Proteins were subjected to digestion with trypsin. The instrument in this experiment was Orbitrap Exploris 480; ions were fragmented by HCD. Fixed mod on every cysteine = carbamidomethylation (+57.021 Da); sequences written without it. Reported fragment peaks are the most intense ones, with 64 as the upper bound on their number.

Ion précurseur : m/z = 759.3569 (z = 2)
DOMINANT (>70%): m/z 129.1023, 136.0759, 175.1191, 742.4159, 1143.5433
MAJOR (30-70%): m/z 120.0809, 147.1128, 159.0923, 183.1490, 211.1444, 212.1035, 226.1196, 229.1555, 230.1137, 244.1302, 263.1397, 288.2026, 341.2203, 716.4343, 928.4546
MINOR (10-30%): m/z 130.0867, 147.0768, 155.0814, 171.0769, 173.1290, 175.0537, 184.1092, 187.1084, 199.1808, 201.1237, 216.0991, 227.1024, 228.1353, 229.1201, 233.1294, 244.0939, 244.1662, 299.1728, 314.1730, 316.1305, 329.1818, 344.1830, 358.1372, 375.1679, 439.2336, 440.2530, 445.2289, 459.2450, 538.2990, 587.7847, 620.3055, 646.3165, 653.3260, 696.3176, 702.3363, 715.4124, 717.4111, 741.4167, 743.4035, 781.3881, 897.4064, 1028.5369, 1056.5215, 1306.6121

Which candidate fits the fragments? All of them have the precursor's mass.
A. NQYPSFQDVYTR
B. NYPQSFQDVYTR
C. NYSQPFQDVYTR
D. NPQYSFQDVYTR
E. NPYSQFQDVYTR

NPYSQFQDVYTR, listed as E. Ion matches (b and y): 7 for A, 9 for B, 7 for C, 9 for D and 12 for E.

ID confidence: 0.99
Fragment annotation:
136.08,Imm-Y
175.12,y1+
1143.54,y9+
120.08,Imm-F
928.45,y7+
212.10,b2+
358.14,b3-NH3+
1056.52,y8+
781.39,y6+
653.33,y5+
538.30,y4+
1306.61,y10+
439.23,y3+
375.17,b3+
702.34,y11++
184.11,a2+